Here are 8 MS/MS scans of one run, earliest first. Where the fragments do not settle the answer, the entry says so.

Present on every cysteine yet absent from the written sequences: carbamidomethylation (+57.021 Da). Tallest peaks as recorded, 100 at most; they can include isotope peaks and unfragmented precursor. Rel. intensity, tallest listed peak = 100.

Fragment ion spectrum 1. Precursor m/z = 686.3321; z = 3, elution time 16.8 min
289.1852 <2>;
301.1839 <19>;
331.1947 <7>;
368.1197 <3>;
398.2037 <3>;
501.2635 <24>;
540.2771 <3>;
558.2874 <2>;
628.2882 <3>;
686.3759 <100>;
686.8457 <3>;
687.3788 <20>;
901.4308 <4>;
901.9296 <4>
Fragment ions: none made
Top candidate: unassigned

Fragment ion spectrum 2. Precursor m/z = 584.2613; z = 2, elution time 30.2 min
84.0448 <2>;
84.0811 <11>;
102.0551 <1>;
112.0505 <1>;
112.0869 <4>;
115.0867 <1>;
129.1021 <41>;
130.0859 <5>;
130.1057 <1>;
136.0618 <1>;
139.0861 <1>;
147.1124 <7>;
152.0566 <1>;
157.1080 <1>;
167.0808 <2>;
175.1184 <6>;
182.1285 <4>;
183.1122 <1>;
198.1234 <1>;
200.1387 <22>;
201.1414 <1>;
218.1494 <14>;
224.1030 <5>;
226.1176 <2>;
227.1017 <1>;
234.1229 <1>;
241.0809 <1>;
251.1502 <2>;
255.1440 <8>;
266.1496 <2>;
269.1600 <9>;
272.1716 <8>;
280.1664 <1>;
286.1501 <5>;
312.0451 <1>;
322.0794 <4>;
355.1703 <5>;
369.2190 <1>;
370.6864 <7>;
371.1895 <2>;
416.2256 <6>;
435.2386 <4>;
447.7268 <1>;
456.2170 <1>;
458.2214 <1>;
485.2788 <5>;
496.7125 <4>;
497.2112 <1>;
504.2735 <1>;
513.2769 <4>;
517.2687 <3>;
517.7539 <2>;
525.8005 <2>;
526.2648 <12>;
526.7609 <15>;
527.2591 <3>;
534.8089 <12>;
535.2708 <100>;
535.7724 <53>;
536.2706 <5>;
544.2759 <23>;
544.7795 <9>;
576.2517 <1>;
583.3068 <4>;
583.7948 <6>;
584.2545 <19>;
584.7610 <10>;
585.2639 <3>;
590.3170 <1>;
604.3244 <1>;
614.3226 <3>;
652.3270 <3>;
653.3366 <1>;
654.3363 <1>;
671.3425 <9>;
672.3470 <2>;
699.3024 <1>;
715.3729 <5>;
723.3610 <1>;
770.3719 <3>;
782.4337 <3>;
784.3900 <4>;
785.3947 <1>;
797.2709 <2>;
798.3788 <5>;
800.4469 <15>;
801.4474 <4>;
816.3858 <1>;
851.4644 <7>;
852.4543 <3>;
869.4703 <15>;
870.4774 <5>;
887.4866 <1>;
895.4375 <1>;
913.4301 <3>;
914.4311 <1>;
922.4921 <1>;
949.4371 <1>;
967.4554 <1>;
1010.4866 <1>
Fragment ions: [(84.0448, "imm. E-H2O"), (102.0551, "imm. E"), (112.0869, "imm. R-NH3"), (157.1080, "y1-H2O"), (175.1184, "y1"), (255.1440, "y2-NH3"), (272.1716, "y2"), (286.1501, "b2"), (355.1703, "b3-H3PO4"), (456.2170, "b4-H3PO4"), (485.2788, "y4"), (535.2708, "p-H3PO4++"), (535.7724, "p-H3PO4++ 13C"), (536.2706, "p-H3PO4++ 13C2"), (614.3226, "y5"), (699.3024, "b6-H3PO4"), (715.3729, "y6"), (784.3900, "y7-H3PO4"), (785.3947, "y7-H3PO4 13C"), (797.2709, "b6"), (798.3788, "b7-H3PO4"), (895.4375, "b8-H3PO4"), (913.4301, "y8-H3PO4"), (914.4311, "y8-H3PO4 13C")]
Top candidate: RES[Phospho]TENVPR
Posterior probability: 98%
Alternative assignments: none close

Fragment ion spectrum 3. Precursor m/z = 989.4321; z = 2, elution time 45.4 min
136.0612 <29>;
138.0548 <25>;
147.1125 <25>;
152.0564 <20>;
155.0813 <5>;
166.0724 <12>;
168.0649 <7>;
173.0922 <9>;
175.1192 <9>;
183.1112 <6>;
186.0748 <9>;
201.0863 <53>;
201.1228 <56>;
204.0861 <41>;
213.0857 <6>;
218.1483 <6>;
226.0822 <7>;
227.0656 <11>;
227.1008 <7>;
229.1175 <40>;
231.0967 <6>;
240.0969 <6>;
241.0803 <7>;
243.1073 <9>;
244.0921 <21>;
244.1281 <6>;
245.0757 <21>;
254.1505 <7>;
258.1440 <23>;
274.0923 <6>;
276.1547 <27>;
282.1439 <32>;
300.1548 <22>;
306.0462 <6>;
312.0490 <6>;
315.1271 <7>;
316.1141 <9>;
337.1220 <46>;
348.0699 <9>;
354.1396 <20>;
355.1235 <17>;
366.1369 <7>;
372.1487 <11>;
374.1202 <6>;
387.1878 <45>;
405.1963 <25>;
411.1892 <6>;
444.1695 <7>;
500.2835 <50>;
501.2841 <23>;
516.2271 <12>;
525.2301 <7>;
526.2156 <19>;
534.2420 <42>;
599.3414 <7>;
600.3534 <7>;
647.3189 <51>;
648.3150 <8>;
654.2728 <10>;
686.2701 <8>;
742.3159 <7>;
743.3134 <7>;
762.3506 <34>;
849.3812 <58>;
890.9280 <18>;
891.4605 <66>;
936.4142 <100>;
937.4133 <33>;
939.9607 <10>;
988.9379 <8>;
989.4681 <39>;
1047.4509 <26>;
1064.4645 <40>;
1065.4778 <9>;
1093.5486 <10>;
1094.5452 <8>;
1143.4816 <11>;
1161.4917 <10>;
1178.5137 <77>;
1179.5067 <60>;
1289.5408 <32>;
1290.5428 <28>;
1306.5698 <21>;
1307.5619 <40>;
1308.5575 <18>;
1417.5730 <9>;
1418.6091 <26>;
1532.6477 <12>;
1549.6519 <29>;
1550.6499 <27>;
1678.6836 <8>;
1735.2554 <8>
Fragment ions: [(147.1125, "y1"), (173.0922, "AE-CO internal"), (201.0863, "AE internal"), (201.1228, "a2"), (226.0822, "EN-H2O internal"), (229.1175, "b2"), (243.1073, "QN internal"), (244.0921, "EN internal"), (258.1440, "y2-H2O"), (276.1547, "y2"), (282.1439, "b3-H2O"), (300.1548, "b3"), (315.1271, "AEN internal"), (372.1487, "NQ[Deamidated]Q internal"), (387.1878, "y3-H2O"), (405.1963, "y3"), (411.1892, "b4-H2O"), (444.1695, "AENQ[Deamidated] internal"), (516.2271, "y4-H2O"), (525.2301, "b5-H2O"), (526.2156, "b5-NH3"), (534.2420, "y4"), (647.3189, "y5"), (654.2728, "b6-H2O"), (762.3506, "y6"), (849.3812, "y7"), (936.4142, "y8"), (937.4133, "y8 13C"), (1047.4509, "y9-NH3"), (1064.4645, "y9"), (1161.4917, "y10-NH3"), (1178.5137, "y10"), (1179.5067, "y10 13C"), (1289.5408, "y11-NH3"), (1290.5428, "y11-NH3 13C"), (1306.5698, "y11"), (1549.6519, "y13"), (1550.6499, "y13 13C"), (1678.6836, "y14")]
Top candidate: EVAENQ[Deamidated]QNQSSDLEEEK
Posterior probability: 55%
Alternative assignments: EVAEN[Deamidated]QQNQSSDLEEEK, 30%; EVAENQQNQSSDLEEEK as its M+1 isotope, 10%

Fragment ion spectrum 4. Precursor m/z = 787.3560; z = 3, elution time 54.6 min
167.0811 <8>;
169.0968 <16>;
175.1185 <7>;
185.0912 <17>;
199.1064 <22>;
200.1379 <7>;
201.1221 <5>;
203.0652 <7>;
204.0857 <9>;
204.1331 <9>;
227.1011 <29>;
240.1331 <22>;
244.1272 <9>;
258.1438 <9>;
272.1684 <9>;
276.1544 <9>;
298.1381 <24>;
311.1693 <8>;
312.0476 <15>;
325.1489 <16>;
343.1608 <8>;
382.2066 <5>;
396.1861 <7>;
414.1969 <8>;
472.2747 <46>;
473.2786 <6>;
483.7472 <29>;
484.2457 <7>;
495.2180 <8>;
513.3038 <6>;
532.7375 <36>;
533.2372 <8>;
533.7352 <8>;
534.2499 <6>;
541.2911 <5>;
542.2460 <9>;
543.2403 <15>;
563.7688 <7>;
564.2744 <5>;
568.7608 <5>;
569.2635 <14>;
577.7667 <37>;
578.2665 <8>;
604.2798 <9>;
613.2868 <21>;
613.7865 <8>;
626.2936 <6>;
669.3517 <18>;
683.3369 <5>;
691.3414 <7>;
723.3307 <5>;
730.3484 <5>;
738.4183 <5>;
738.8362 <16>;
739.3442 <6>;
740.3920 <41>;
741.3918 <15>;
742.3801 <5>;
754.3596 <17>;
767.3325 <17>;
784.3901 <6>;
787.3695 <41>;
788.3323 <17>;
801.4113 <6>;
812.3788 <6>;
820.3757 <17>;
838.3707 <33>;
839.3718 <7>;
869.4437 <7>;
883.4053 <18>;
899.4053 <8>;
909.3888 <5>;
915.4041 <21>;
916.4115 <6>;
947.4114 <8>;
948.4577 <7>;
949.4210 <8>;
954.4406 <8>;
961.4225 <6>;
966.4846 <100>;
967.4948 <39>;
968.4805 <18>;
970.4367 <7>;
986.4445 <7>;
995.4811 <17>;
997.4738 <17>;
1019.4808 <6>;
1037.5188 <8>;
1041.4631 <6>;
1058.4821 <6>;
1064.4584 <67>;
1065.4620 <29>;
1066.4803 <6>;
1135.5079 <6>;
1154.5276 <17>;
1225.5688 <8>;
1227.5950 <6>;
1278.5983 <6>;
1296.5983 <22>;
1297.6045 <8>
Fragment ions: [(167.0811, "b2-H2O"), (169.0968, "PA internal"), (185.0912, "b2"), (199.1064, "EP-CO internal"), (227.1011, "EP internal"), (240.1331, "PAA internal"), (244.1272, "a3"), (258.1438, "y2-H2O"), (276.1544, "y2"), (298.1381, "EPA internal"), (311.1693, "PAAA internal"), (325.1489, "b4-H2O"), (343.1608, "b4"), (382.2066, "PAAAA internal"), (396.1861, "b5-H2O"), (414.1969, "b5"), (472.2747, "y4"), (473.2786, "y4 13C"), (483.7472, "y10-H3PO4++"), (484.2457, "y10-H3PO4++ 13C"), (532.7375, "y10++"), (533.2372, "y10++ 13C"), (533.7352, "y10++ 13C2"), (541.2911, "y5-H3PO4"), (542.2460, "b11++"), (543.2403, "b6"), (568.7608, "b12-H2O++"), (569.2635, "b12-NH3++"), (577.7667, "b12++"), (578.2665, "b12++ 13C"), (604.2798, "b13-H2O++"), (613.2868, "b13++"), (613.7865, "b13++ 13C"), (669.3517, "y7-H3PO4"), (723.3307, "y15++"), (740.3920, "y8-H3PO4"), (741.3918, "y8-H3PO4 13C"), (767.3325, "y7"), (838.3707, "y8"), (839.3718, "y8 13C"), (869.4437, "y9-H3PO4"), (915.4041, "b9"), (916.4115, "b9 13C"), (966.4846, "y10-H3PO4"), (967.4948, "y10-H3PO4 13C"), (1037.5188, "y11-H3PO4"), (1058.4821, "b23-H3PO4++"), (1064.4584, "y10"), (1065.4620, "y10 13C"), (1066.4803, "b11-NH3"), (1135.5079, "y11"), (1154.5276, "b12"), (1225.5688, "b13"), (1278.5983, "b14-H2O"), (1296.5983, "b14"), (1297.6045, "b14 13C")]
Top candidate: SPSAAEKDEPAAAAPEAGAS[Phospho]PVEK
Posterior probability: 99%
Alternative assignments: none close

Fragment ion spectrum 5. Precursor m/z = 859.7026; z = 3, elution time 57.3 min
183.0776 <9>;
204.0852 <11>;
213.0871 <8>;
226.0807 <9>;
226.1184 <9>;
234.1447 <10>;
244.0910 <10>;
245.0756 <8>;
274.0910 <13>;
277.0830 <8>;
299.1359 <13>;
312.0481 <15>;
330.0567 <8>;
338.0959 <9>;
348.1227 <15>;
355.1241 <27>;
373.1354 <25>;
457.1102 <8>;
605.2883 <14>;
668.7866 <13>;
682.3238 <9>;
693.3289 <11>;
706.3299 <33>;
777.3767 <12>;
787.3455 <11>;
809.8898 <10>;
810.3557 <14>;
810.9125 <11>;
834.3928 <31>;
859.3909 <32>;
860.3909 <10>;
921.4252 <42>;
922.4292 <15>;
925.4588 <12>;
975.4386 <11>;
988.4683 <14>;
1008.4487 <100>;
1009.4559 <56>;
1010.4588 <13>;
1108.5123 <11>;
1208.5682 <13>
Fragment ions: [(226.0807, "b2-H2O"), (234.1447, "y2"), (244.0910, "b2"), (355.1241, "b3-H2O"), (373.1354, "b3"), (605.2883, "y6"), (706.3299, "y7"), (777.3767, "y8"), (834.3928, "y9"), (921.4252, "y10"), (922.4292, "y10 13C"), (1008.4487, "y11"), (1009.4559, "y11 13C"), (1010.4588, "y11 13C2"), (1208.5682, "y13")]
Top candidate: ENEIS[Phospho]PTNSTSQTVSSGATNGAESK as its M+1 isotope
Posterior probability: 50%
Alternative assignments: ENEIS[Phospho]PTN[Deamidated]STSQTVSSGATNGAESK, 10%; ENEISPTNS[Phospho]TSQTVSSGATNGAESK as its M+1 isotope, 10%; ENEISPTNSTS[Phospho]QTVSSGATNGAESK as its M+1 isotope, 5%

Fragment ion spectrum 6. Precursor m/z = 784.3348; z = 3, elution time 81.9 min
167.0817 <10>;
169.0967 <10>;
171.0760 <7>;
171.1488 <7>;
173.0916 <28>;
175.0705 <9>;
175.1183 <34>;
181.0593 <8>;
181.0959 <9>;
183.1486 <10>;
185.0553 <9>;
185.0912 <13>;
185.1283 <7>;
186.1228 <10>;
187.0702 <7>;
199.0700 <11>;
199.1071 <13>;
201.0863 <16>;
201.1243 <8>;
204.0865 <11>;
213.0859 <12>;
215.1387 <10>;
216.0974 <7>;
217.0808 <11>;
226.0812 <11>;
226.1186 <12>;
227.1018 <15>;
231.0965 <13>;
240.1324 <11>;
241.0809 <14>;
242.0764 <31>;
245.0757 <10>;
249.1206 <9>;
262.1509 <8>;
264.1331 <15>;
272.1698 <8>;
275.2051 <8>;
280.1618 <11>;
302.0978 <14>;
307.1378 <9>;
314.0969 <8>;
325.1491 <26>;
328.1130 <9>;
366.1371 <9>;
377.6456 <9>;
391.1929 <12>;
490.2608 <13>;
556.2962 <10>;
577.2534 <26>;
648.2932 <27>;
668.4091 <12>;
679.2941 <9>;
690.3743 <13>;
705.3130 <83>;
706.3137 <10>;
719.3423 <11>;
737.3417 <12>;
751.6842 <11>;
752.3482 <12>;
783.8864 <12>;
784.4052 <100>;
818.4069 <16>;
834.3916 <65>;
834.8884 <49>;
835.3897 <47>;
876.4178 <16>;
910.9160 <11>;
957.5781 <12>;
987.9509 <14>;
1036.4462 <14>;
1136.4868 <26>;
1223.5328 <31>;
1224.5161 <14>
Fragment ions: [(175.1183, "y1"), (242.0764, "b3-H2O"), (262.1509, "y2"), (391.1929, "y3"), (577.2534, "y5"), (648.2932, "y6"), (705.3130, "y7"), (706.3137, "y7 13C"), (737.3417, "y14++"), (818.4069, "y8"), (834.3916, "y16++"), (834.8884, "y16++ 13C"), (835.3897, "y16++ 13C2"), (1036.4462, "y20-H2O++"), (1136.4868, "y11"), (1223.5328, "y12")]
Top candidate: GSDPGTS[Phospho]PPHLSTCGLGAGEESR as its M+2 isotope
Posterior probability: 70%
Alternative assignments: GS[Phospho]DPGTSPPHLSTCGLGAGEESR as its M+2 isotope, 20%; GSDPGT[Phospho]SPPHLSTCGLGAGEESR as its M+2 isotope, 5%
The site of the modification is ambiguous.

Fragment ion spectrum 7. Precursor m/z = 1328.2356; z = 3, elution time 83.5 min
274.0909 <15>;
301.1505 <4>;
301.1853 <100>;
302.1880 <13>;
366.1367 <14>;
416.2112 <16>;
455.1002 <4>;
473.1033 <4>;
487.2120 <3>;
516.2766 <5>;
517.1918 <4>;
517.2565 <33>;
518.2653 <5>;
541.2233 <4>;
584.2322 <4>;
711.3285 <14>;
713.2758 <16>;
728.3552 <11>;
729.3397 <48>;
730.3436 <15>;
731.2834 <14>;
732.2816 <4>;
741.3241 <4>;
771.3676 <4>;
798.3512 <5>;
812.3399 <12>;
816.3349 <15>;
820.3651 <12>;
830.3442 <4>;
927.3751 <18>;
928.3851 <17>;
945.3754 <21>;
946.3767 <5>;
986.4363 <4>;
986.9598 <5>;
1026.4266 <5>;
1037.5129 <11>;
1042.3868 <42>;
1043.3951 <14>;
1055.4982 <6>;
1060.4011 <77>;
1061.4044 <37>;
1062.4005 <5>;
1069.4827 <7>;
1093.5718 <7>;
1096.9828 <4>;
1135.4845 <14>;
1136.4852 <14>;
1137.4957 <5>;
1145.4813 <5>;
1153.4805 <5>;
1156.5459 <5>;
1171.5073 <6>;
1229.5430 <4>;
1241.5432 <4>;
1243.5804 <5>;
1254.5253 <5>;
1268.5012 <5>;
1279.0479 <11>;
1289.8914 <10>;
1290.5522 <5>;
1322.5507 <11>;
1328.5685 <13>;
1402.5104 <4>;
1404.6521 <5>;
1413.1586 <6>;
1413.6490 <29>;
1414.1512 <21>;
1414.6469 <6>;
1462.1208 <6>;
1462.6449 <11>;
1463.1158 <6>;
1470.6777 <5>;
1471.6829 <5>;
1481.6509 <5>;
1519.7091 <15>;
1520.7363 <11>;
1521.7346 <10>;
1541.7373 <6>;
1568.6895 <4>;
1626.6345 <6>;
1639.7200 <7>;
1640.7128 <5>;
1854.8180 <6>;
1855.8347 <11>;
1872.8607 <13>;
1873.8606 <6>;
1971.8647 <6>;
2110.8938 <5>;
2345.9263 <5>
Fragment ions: [(301.1853, "y3"), (302.1880, "y3 13C"), (366.1367, "b7++"), (416.2112, "y4"), (517.2565, "y5"), (541.2233, "b5-H2O"), (711.3285, "y7-H2O"), (713.2758, "b7-H2O"), (729.3397, "y7"), (730.3436, "y7 13C"), (731.2834, "b7"), (732.2816, "b7 13C"), (771.3676, "y16-H2O++"), (798.3512, "y8-H2O"), (812.3399, "b8-H2O"), (830.3442, "b8"), (927.3751, "b9-H2O"), (928.3851, "b9-H2O 13C"), (945.3754, "b9"), (946.3767, "b9 13C"), (986.4363, "y20-H3PO4++"), (1026.4266, "y20-H2O++"), (1042.3868, "b10-H2O"), (1043.3951, "b10-H2O 13C"), (1055.4982, "y10-H2O"), (1060.4011, "b10"), (1061.4044, "b10 13C"), (1062.4005, "b10 13C2"), (1156.5459, "y11-H2O"), (1268.5012, "b12-H2O"), (1322.5507, "p-NH3+++"), (1413.1586, "y28-H3PO4++"), (1462.1208, "y28++"), (1470.6777, "y15-H2O"), (1471.6829, "y15-H2O 13C"), (1541.7373, "y16-H2O"), (1872.8607, "y19-H3PO4"), (1873.8606, "y19-H3PO4 13C"), (1971.8647, "y20-H3PO4"), (2110.8938, "b20-NH3")]
Top candidate: EDEKGGDVDDPENQNSALVDT[Phospho]DASGGLTKESPDTN[Deamidated]GPK
Posterior probability: 60%
Alternative assignments: none close

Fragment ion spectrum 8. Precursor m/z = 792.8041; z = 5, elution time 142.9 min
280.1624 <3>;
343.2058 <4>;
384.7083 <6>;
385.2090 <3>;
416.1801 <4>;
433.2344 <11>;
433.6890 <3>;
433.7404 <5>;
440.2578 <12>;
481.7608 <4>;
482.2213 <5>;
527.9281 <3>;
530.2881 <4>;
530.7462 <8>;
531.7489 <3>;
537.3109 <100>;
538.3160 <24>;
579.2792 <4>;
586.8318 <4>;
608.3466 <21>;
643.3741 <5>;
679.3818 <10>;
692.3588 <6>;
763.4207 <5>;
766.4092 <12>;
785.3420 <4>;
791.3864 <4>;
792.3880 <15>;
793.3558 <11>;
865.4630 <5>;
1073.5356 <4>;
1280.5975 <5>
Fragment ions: [(343.2058, "y3"), (384.7083, "b8-H3PO4++"), (385.2090, "b8-H3PO4++ 13C"), (433.2344, "b9-H3PO4++"), (433.6890, "b8++"), (433.7404, "b9-H3PO4++ 13C"), (440.2578, "y4"), (481.7608, "b10-H3PO4++"), (482.2213, "b9++"), (530.2881, "b11-H3PO4++"), (530.7462, "b10++"), (537.3109, "y5"), (538.3160, "y5 13C"), (579.2792, "b11++"), (586.8318, "b12-H3PO4++"), (608.3466, "y6"), (643.3741, "b13-H3PO4++"), (679.3818, "y7"), (692.3588, "b13++"), (766.4092, "y8"), (865.4630, "b9-H3PO4")]
Top candidate: GS[Phospho]PPRPPPPPPLLGTVSSPSSSPTHLWTGEVSAAPPPAR as its M+1 isotope
Posterior probability: 90%
Alternative assignments: none close

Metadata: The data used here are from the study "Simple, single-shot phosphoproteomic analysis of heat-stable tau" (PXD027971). The study's record names Macaca mulatta and Rattus norvegicus. The study develops an antibody-free, single-shot LC-MS/MS method to profile phosphorylation across the whole heat-stable tau protein, first in young versus aged rat frontal cortex and then in rhesus macaque prefrontal cortex. Macaques of different ages, young (<18 years) and aged (>18 years), including an aged animal with known low tau phosphorylation, were analysed. Each sample was run as total lysate and after TiO2 phosphopeptide enrichment, using either DTT or TCEP reduction. Peptides were produced with trypsin as the protease. Instrument for these spectra: Q Exactive.